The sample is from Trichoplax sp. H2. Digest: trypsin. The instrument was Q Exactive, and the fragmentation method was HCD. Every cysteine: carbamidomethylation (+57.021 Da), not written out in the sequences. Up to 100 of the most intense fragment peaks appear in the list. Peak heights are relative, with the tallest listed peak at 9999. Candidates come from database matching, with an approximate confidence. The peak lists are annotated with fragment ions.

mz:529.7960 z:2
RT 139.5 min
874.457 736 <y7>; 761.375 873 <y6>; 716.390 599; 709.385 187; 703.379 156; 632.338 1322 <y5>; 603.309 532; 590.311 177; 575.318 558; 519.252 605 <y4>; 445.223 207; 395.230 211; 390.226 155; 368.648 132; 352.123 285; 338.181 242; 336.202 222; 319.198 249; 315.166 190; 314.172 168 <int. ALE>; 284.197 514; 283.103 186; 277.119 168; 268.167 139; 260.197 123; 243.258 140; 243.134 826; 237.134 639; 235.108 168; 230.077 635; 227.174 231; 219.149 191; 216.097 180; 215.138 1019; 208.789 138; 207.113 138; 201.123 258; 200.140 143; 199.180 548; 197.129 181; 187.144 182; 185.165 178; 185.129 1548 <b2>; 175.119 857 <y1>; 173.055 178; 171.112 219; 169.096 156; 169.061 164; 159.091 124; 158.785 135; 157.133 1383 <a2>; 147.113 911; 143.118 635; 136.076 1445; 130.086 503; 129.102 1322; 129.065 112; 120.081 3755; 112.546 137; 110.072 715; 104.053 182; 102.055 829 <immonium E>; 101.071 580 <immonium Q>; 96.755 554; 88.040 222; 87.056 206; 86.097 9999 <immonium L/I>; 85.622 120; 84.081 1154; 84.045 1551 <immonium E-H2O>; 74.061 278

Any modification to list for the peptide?
Modifications to report: none.

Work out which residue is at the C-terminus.
R, arginine.

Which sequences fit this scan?
LALEIEQSR (confidence 98%)

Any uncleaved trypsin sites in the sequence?
None were missed.

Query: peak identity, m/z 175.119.
m/z: 175.119 | Ion: y1 | Description: the last residue (R), charge 1+

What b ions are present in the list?
b2.

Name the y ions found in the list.
y1, y4, y5, y6 and y7.